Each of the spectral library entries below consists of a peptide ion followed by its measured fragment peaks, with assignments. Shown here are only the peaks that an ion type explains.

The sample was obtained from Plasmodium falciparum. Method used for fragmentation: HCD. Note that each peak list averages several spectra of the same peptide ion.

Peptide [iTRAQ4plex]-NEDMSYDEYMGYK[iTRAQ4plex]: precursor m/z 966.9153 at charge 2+
136.075 23 Y immonium
145.109 26 tag ion
231.155 4 a1
259.150 24 b1
291.214 83 y1
360.197 7 a2
388.193 17 b2
454.276 28 y2
503.220 100 b3
511.298 65 y3
634.261 28 b4
642.338 40 y4
703.280 19 b5-18
721.292 18 b5
805.399 25 y5
934.442 27 y6
999.381 31 b7
1128.423 23 b8
Est. probability: 99%

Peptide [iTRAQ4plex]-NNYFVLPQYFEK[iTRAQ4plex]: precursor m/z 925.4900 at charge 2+
136.076 28 Y immonium
145.109 35 tag ion
183.149 6 internal LP-28
211.144 6 internal LP
226.119 24 internal PQ
259.153 18 b1
291.216 100 y1
373.196 31 b2
402.248 28 y2-18
420.258 26 y2
508.264 51 a3
536.260 75 b3
567.327 37 y3
655.334 33 a4
666.301 10 b4-17
683.329 78 b4
730.391 27 y4
782.398 49 b5
841.420 8 y5-17
895.481 16 b6
955.503 97 y6
1068.589 22 y7
Est. probability: 99%